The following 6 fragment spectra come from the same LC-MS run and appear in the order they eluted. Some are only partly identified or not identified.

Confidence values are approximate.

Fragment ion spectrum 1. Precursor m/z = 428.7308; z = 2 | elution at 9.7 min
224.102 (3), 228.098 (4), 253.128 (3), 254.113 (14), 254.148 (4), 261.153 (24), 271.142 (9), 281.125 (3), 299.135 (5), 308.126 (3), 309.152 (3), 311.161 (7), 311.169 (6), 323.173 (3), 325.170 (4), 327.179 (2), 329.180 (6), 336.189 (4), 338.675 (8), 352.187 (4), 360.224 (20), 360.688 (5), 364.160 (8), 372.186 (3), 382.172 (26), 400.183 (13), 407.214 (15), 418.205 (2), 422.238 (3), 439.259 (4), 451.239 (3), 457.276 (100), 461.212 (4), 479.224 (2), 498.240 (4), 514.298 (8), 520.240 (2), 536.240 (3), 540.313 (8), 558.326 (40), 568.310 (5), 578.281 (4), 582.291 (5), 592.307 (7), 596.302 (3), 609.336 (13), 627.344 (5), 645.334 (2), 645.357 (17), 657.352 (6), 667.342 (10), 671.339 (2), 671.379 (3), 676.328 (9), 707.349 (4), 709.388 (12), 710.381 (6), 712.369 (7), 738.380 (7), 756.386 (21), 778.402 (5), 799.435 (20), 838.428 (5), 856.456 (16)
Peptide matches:
1) GAT(-h2o)STPVGGK (prob. 0.75)
2) GATS(-h2o)TPVGGK (prob. 0.10)
Matched peaks (top candidate): 261.153 y3; 360.224 y4; 457.276 y5; 558.326 y6; 645.357 y7; 799.435 y9; 299.135 b4; 400.183 b5; 596.302 b7; 540.313 y6-H2O; 627.344 y7-H2O; 710.381 y8-H2O; 281.125 b4-H2O; 382.172 b5-H2O; 479.224 b6-H2O; 271.142 a4; 372.186 a5; 568.310 a7; 856.456 precursor; 254.148 int PVG; 311.169 int PVGG

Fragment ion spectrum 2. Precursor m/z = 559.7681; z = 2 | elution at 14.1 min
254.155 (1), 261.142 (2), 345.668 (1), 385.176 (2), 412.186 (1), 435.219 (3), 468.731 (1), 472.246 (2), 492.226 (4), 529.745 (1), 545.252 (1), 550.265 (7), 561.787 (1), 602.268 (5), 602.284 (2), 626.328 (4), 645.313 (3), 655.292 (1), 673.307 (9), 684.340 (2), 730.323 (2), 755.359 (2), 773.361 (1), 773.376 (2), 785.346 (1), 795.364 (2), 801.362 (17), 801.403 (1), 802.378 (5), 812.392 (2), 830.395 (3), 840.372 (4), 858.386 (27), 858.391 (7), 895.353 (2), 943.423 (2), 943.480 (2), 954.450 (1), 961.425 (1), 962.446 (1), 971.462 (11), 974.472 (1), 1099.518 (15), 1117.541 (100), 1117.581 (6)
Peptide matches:
1) VREC(cam)GAQGLE (prob. 0.99)
Elemental formula: C44H75N15O17S
Backbone bonds with an ion: 6 of 9
Peptide ends: one end was not made by the enzyme
Matched peaks: 261.142 y2; 545.252 b4; 602.268 b5; 673.307 b6; 801.362 b7; 858.386 b8; 971.462 b9; 655.292 b6-H2O; 840.372 b8-H2O; 954.450 b9-NH3; 645.313 a6

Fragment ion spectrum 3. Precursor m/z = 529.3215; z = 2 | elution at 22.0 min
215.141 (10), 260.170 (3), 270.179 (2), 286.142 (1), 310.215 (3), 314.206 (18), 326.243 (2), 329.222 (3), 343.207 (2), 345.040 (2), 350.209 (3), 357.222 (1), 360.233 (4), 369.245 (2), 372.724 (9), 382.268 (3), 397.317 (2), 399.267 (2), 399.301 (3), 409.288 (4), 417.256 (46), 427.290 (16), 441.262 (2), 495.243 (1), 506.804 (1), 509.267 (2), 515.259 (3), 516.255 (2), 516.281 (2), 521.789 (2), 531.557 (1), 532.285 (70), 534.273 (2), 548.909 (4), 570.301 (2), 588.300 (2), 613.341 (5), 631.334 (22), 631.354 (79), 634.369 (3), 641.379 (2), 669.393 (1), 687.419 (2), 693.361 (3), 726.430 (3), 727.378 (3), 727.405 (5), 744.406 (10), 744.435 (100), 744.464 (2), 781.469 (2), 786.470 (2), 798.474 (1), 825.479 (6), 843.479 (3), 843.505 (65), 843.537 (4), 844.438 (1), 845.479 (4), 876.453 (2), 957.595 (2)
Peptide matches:
1) TLVLVDGK(cam)R (prob. 0.75)
2) something unlisted (prob. 0.25)
Matched peaks: 360.233 y2; 417.256 y3; 532.285 y4; 631.354 y5; 744.435 y6; 372.724 y6^2; 843.505 y7; 215.141 b2; 314.206 b3; 427.290 b4; 641.379 b6; 343.207 y2-NH3; 515.259 y4-NH3; 613.341 y5-H2O; 726.430 y6-H2O; 727.405 y6-NH3; 825.479 y7-H2O; 409.288 b4-H2O; 326.243 int LVL

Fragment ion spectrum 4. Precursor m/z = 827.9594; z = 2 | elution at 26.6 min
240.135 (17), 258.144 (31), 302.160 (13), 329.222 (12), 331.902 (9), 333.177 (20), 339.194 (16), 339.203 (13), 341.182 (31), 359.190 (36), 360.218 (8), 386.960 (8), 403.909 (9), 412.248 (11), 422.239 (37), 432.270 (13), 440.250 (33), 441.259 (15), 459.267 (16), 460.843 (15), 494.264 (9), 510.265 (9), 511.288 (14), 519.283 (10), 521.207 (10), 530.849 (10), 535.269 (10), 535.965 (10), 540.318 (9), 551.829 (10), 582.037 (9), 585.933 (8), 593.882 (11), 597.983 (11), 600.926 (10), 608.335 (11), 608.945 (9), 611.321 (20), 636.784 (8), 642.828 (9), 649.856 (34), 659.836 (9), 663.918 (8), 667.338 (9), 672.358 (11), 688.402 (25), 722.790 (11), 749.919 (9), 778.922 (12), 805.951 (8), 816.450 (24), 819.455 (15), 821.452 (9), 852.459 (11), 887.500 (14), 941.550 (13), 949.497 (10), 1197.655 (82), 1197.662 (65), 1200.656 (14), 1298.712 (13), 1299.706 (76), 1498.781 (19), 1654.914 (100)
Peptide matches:
1) VGTVTPNVAQAVK(cam)DAK (prob. 0.70)
2) something unlisted (prob. 0.30)
Matched peaks: 333.177 y3; 688.402 y6; 816.450 y7; 887.500 y8; 1197.655 y11; 1298.712 y12; 649.856 y12^2; 749.919 y14^2; 258.144 b3; 240.135 b3-H2O; 339.203 b4-H2O; 440.250 b5-H2O; 821.452 b9-H2O; 949.497 b10-H2O; 819.455 precursor-NH3^2; 1654.914 precursor; 359.190 int GTVT; 510.265 int PNVAQ

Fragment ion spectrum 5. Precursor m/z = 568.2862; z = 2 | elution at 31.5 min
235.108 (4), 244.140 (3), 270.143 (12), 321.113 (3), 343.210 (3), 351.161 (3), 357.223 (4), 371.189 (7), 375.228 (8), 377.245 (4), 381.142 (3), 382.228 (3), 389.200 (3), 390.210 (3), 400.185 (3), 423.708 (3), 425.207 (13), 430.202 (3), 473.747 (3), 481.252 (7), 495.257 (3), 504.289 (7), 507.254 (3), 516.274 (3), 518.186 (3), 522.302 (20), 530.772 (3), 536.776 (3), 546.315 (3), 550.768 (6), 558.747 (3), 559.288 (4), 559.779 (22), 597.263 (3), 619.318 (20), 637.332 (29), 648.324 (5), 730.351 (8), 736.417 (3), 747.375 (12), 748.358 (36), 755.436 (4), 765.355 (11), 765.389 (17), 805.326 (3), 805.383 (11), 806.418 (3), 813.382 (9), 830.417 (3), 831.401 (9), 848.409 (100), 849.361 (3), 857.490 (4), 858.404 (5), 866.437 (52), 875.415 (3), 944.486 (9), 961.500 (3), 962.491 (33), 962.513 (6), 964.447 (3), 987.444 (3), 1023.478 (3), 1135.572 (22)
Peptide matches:
1) SSIT(-h2o)QDFISR (prob. 0.50)
2) SSITQDFIS(-h2o)R (prob. 0.20)
3) SSITQD(-h2o)FISR (prob. 0.20)
Matched peaks (top candidate): 375.228 y3; 522.302 y4; 637.332 y5; 765.389 y6; 848.409 y7; 961.500 y8; 481.252 y8^2; 371.189 b4; 244.140 y2-H2O; 357.223 y3-H2O; 504.289 y4-H2O; 619.318 y5-H2O; 747.375 y6-H2O; 748.358 y6-NH3; 830.417 y7-H2O; 831.401 y7-NH3; 944.486 y8-NH3; 270.143 b3-H2O; 597.263 b6-NH3; 559.288 precursor-H2O^2; 559.779 precursor-NH3^2; 1135.572 precursor

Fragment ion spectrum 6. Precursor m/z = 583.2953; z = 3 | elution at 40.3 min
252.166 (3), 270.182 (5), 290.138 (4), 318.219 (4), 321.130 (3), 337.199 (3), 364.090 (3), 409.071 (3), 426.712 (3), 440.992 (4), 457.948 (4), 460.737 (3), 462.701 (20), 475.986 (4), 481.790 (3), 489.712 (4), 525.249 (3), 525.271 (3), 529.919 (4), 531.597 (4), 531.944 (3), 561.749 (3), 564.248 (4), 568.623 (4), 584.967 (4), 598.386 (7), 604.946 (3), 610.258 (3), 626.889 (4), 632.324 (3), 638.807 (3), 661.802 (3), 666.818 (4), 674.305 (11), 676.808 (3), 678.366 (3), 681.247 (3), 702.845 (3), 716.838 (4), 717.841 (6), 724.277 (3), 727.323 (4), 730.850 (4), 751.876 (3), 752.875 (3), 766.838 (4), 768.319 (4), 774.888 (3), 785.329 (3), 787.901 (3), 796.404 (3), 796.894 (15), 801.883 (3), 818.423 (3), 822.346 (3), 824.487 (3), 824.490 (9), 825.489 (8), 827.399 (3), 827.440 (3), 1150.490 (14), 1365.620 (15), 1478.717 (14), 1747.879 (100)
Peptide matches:
1) GVLITTDADPEPLAVAK plus a calcium ion in place of two protons (+37.947 Da), site not determined (prob. 0.30)
2) something unlisted (prob. 0.70)
Matched peaks: 598.386 y6; 824.487 y8; 1365.620 y13; 1478.717 y14; 796.404 y15^2; 270.182 b3; 1150.490 b11; 674.305 y13-H2O^2; 730.850 y14-H2O^2; 252.166 b3-H2O; 1747.879 precursor

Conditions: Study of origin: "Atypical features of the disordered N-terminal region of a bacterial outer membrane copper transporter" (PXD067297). The origin of the sample is Caulobacter vibrioides NA1000. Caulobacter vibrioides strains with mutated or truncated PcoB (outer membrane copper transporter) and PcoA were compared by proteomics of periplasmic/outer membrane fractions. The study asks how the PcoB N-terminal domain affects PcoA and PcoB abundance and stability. Sample details: strain: NA1000; medium: PYE. Digestion: trypsin. Which instrument? timsTOF Pro.